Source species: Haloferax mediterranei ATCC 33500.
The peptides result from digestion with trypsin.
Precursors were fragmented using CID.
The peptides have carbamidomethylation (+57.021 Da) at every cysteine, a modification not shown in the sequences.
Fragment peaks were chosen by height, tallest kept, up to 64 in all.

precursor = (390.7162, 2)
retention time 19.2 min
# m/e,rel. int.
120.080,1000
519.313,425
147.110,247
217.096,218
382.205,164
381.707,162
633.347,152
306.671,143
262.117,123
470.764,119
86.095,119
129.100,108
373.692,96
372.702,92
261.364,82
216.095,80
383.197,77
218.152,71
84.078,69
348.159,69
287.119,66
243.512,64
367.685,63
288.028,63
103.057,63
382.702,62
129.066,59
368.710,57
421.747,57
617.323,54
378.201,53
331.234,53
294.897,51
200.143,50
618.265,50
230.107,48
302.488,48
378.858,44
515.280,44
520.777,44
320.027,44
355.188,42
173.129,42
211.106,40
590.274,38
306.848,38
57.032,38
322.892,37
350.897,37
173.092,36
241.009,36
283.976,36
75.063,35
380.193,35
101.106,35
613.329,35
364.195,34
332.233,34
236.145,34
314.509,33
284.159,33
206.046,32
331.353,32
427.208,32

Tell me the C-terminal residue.
That is lysine (K).

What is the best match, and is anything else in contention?
1. FNSTIAK	high, 98%

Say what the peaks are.
immonium L/I = 86.095, immonium K = 101.106, immonium F = 120.080, y(1) = 147.110, y(2) = 218.152, b(2) = 262.117, y(3) = 331.234, precursor-H2O++ = 381.707, precursor-NH3++ = 382.205, y(5) = 519.313, y(6) = 633.347

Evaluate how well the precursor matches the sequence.
The theoretical value, m/z 390.7162, yields a relative error of +0.1 ppm.

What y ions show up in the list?
y1, y2, y3, y5 and y6.